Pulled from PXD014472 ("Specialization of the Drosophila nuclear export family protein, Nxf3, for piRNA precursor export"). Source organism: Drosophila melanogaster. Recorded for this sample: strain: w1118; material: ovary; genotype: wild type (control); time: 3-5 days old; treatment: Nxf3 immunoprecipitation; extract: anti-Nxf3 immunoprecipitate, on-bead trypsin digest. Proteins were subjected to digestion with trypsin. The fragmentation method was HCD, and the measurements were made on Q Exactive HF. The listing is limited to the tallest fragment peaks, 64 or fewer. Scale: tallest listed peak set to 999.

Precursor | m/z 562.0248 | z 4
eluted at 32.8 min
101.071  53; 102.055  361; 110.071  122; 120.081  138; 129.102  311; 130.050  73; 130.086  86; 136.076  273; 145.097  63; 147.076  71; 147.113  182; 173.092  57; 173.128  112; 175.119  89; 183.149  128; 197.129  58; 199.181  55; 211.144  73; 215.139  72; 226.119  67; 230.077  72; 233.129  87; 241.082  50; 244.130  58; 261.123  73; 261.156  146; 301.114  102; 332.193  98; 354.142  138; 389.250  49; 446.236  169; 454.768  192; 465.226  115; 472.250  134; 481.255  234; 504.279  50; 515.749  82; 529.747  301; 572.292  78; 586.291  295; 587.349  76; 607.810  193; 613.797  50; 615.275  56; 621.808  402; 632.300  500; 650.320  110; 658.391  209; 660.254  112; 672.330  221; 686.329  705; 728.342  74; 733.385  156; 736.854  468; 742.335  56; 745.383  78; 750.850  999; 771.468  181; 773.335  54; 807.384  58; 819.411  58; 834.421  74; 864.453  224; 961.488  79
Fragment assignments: {"147.11": "y1", "261.16": "y2", "332.19": "y3", "446.24": "y4", "632.30": "y6", "745.38": "y7", "465.23": "b8^2", "529.75": "b9^2", "586.29": "b10^2", "621.81": "b11^2", "686.33": "b12^2", "750.85": "b13^2", "129.10": "y1-H2O", "130.09": "y1-NH3", "244.13": "y2-NH3", "615.28": "y6-NH3", "742.34": "b13-NH3^2", "230.08": "internal N[Deamidated]N", "301.11": "internal AN[Deamidated]N", "102.06": "Imm-E"}
What it could be:
  RAAETERDELAEEIAN[Deamidated]NANK (prob. 0.80)
  RAAETERDELAEEIANN[Deamidated]ANK (prob. 0.20)
The fragments leave the site open.